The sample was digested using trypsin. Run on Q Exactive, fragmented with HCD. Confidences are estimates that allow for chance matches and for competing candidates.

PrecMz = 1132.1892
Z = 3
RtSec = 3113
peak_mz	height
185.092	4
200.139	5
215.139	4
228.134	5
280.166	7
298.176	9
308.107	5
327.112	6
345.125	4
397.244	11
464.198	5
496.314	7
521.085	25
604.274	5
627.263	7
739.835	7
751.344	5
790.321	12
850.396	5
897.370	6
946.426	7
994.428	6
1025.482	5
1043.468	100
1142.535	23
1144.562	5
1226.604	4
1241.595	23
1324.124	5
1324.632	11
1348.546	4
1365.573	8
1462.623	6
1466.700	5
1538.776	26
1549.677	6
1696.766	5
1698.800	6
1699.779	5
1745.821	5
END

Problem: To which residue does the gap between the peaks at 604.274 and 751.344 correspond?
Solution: The peaks are 147.070 apart, matching phenylalanine (F) with residue mass 147.068.

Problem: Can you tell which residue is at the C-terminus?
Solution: K (lysine).

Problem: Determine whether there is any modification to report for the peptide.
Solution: Yes (carbamidomethylation on C15).

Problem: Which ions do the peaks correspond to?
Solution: 464.20 (y4); 627.26 (y5); 790.32 (y6); 946.43 (y8); 1043.47 (y9); 1142.54 (y10); 1241.60 (y11); 1538.78 (y14); 1698.80 (y15); 228.13 (b2); 604.27 (b5); 751.34 (b6); 994.43 (b8); 1365.57 (b11); 1549.68 (b13); 1696.77 (b14); 1348.55 (b11-NH3); 200.14 (a2); 185.09 (PS internal); 280.17 (PSI-H2O internal); 298.18 (PSI internal); 308.11 (FC(cam) internal); 327.11 (C(cam)PS-H2O internal); 345.13 (C(cam)PS internal); 397.24 (PSIV internal); 496.31 (PSIVV internal)

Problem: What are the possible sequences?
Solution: NIDNFFNENEQLAFC(cam)PSIVVPGVYYSDDK (prob. 0.99)

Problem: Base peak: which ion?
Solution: You are looking at y9 at m/z 1043.468, which corresponds to the last 9 residues (PGVYYSDDK), charge 1+.

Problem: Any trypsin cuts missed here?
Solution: No site was missed.